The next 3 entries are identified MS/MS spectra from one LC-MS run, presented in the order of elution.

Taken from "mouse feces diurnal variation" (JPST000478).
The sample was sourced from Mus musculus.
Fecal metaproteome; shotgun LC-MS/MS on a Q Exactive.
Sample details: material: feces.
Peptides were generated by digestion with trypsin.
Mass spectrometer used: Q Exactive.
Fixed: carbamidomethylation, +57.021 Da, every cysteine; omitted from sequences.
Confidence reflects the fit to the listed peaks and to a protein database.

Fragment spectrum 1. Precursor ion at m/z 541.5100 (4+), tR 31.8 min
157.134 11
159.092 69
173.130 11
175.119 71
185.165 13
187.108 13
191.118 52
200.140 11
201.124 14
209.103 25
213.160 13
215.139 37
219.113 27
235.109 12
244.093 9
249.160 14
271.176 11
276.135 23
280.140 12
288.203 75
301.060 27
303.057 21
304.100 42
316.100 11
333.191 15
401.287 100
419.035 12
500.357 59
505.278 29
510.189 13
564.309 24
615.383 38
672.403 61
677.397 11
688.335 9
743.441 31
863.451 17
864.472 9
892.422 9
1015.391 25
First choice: CSCYHHGLYLEAGDVILR
Conf.: 0.90
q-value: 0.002
Organism: Mus musculus
Fragment annotation:
157.134 11 unassigned
159.092 69 unassigned
173.130 11 unassigned
175.119 71 y1
185.165 13 VI-CO internal
187.108 13 unassigned
191.118 52 unassigned
200.140 11 unassigned
201.124 14 unassigned
209.103 25 unassigned
213.160 13 VI internal
215.139 37 unassigned
219.113 27 unassigned
235.109 12 unassigned
244.093 9 AGD internal
249.160 14 unassigned
271.176 11 y2-NH3
276.135 23 unassigned
280.140 12 unassigned
288.203 75 y2
301.060 27 unassigned
303.057 21 unassigned
304.100 42 unassigned
316.100 11 unassigned
333.191 15 unassigned
401.287 100 y3
419.035 12 unassigned
500.357 59 y4
505.278 29 unassigned
510.189 13 unassigned
564.309 24 unassigned
615.383 38 y5
672.403 61 y6
677.397 11 unassigned
688.335 9 unassigned
743.441 31 y7
863.451 17 unassigned
864.472 9 unassigned
892.422 9 unassigned
1015.391 25 b8

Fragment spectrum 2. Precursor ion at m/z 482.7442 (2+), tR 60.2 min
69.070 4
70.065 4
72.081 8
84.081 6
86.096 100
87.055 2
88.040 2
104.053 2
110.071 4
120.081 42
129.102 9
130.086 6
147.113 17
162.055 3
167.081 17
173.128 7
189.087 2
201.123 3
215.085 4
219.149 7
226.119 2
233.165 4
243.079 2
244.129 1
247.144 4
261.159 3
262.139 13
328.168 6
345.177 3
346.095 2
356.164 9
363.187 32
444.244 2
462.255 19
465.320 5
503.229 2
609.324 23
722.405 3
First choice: (pyro)-QMIFVTDK
Conf.: 0.95
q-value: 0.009
Organism: Mus musculus
Fragment annotation:
69.070 4 unassigned
70.065 4 unassigned
72.081 8 immonium V
84.081 6 immonium K-NH3
86.096 100 immonium L/I
87.055 2 unassigned
88.040 2 immonium D
104.053 2 immonium M
110.071 4 unassigned
120.081 42 immonium F
129.102 9 y1-H2O
130.086 6 y1-NH3
147.113 17 y1
162.055 3 unassigned
167.081 17 unassigned
173.128 7 VT-CO internal
189.087 2 unassigned
201.123 3 VT internal
215.085 4 a2
219.149 7 FV-CO internal
226.119 2 unassigned
233.165 4 IF-CO internal
243.079 2 b2
244.129 1 y2-H2O
247.144 4 FV internal
261.159 3 IF internal
262.139 13 y2
328.168 6 a3
345.177 3 y3-H2O
346.095 2 unassigned
356.164 9 b3
363.187 32 y3
444.244 2 y4-H2O
462.255 19 y4
465.320 5 unassigned
503.229 2 b4
609.324 23 y5
722.405 3 y6

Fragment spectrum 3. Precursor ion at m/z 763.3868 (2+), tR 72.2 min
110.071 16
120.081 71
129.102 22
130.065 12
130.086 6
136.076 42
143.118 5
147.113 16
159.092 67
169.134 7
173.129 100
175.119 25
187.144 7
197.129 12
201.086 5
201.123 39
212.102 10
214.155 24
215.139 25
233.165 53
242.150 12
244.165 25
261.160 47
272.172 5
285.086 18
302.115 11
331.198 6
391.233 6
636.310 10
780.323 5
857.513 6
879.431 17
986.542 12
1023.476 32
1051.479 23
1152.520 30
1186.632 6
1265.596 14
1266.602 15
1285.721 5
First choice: FLLTGDSGVFQADR
Conf.: 0.90
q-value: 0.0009
Organism: Mus musculus
Fragment annotation:
110.071 16 unassigned
120.081 71 immonium F
129.102 22 unassigned
130.065 12 unassigned
130.086 6 unassigned
136.076 42 unassigned
143.118 5 unassigned
147.113 16 unassigned
159.092 67 unassigned
169.134 7 unassigned
173.129 100 unassigned
175.119 25 y1
187.144 7 unassigned
197.129 12 unassigned
201.086 5 unassigned
201.123 39 unassigned
212.102 10 unassigned
214.155 24 unassigned
215.139 25 unassigned
233.165 53 a2
242.150 12 unassigned
244.165 25 unassigned
261.160 47 b2
272.172 5 unassigned
285.086 18 unassigned
302.115 11 unassigned
331.198 6 unassigned
391.233 6 unassigned
636.310 10 y5
780.323 5 unassigned
857.513 6 unassigned
879.431 17 y8
986.542 12 unassigned
1023.476 32 unassigned
1051.479 23 y10
1152.520 30 y11
1186.632 6 unassigned
1265.596 14 unassigned
1266.602 15 unassigned
1285.721 5 unassigned